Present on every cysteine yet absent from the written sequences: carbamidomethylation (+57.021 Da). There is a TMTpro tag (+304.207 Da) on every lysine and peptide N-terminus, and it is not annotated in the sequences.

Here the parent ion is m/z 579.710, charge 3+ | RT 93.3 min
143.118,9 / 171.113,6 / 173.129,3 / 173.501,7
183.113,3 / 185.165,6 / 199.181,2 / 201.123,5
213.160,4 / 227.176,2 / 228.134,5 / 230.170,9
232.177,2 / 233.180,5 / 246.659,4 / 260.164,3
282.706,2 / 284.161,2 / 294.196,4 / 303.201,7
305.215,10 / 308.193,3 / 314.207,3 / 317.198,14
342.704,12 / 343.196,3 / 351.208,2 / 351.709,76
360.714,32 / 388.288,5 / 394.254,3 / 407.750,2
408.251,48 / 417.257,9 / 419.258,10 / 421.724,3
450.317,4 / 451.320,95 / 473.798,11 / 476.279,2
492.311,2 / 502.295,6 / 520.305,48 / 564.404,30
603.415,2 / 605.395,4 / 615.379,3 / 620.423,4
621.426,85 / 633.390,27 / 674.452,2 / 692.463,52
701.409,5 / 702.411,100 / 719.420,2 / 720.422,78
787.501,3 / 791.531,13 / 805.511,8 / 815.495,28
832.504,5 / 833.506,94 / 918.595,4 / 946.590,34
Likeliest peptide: NTISLLVAGLK (confident, 99%)
Chemical formula: C67[13C]14H143N15[15N]4O21 | Backbone bonds with an ion: 10 of 10 | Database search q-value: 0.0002 | Neutral mass: 1736.108 Da | Order not fixed by the main ion series: none
Explained peaks: VA-28 internal (143.12), VA internal (171.11), IS-28 internal (173.13), IS-18 internal (183.11), LV-28 internal (185.17), LL-28 internal (199.18), IS internal (201.12), LV internal (213.16), LL internal (227.18), VAG internal (228.13), y2^2+ (282.71), cleaved tag (305.22), ISL internal (314.21), b1 (419.26), y1 (451.32), a2 (492.31), b2-18 (502.30), b2 (520.31), y2 (564.40), y3-18 (603.42), a3 (605.40), b3-18 (615.38), y3 (621.43), b3 (633.39), y4-18 (674.45), y4 (692.46), b4-18 (702.41), b4 (720.42), y5 (791.53), a5 (805.51), b5-18 (815.50), b5 (833.51), a6 (918.60), b6 (946.59)

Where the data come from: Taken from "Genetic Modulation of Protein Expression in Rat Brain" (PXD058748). The specimen is from Rattus norvegicus. Digestion: trypsin. Measured on Orbitrap Fusion (HCD).